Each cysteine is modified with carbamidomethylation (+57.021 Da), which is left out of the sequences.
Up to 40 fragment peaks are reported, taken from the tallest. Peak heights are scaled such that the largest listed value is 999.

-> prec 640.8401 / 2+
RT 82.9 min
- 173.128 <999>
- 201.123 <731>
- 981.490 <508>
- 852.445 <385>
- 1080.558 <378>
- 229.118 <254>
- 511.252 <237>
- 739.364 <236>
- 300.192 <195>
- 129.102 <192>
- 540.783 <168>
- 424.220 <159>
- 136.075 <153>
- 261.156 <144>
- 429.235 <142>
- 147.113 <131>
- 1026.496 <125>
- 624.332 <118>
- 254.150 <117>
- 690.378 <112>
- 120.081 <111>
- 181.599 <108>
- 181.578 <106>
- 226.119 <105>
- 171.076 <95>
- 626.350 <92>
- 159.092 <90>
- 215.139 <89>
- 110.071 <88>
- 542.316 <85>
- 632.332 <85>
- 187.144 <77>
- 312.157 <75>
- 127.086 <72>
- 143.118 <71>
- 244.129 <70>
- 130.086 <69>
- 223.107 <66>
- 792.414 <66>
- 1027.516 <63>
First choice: SLVELDLSYNK
Chance of being right: 0.99
Formula: C57H93N13O20
Monoisotopic mass: 1279.6660 Da
Precursor error: -0.3 ppm
Protein: Lumican (LUM, P51884)
Species: Homo sapiens
Precursor neutral mass: 1279.666 Da
Specificity: one end was not made by the enzyme
Annotation: 129.102 = y1-H2O, 130.086 = y1-NH3, 136.075 = Imm-Y, 147.113 = y1, 173.128 = a2, 201.123 = b2, 229.118 = internal-VE, 244.129 = y2-NH3, 261.156 = y2, 300.192 = b3, 424.220 = y3, 429.235 = b4, 511.252 = y4, 540.783 = y9++, 542.316 = b5, 624.332 = y5, 632.332 = prec-NH3++, 739.364 = y6, 852.445 = y7, 981.490 = y8, 1080.558 = y9

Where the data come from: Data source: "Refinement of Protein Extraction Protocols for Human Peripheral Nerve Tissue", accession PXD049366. The sample derives from Homo sapiens. Experimental condition: material: sural nerve tissue, fresh frozen; extract: 8 M urea, Bioruptor sonication. Proteolysis: trypsin. Fragmentation: HCD; instrument: Orbitrap Eclipse.